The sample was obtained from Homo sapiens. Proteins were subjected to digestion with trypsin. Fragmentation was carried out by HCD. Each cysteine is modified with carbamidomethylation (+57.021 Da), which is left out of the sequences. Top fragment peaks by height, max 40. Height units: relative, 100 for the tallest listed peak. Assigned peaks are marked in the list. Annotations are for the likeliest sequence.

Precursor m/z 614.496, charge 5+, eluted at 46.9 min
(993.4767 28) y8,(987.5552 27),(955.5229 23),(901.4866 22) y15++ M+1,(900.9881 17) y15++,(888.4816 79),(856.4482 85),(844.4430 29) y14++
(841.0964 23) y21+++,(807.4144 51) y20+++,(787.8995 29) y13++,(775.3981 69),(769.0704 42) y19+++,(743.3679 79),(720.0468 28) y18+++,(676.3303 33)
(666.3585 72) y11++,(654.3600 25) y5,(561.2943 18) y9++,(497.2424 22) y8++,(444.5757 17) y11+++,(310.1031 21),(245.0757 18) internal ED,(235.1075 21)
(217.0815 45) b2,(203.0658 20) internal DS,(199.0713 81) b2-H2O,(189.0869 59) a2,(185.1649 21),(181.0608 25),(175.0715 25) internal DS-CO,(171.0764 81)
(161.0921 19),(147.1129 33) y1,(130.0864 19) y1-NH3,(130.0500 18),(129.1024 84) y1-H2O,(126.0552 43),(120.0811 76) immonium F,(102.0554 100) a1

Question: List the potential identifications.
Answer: ESEDSTDFNDKILNEPLKHSDFFNVK (secure, 99%)

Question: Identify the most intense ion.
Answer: You are looking at a1 at m/z 102.0554, which corresponds to the first residue (E), charge 1+, minus CO.

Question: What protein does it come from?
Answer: Small ribosomal subunit protein uS2m (MRPS2, Q9Y399), residues 51 to 76.

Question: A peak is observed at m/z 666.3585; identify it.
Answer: The ion observed at m/z 666.3585 is y11++. It represents the last 11 residues (PLKHSDFFNVK), charge 2+.

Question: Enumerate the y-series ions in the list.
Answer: y1, y5, y8, y9, y11, y13, y14, y15, y18, y19, y20 and y21.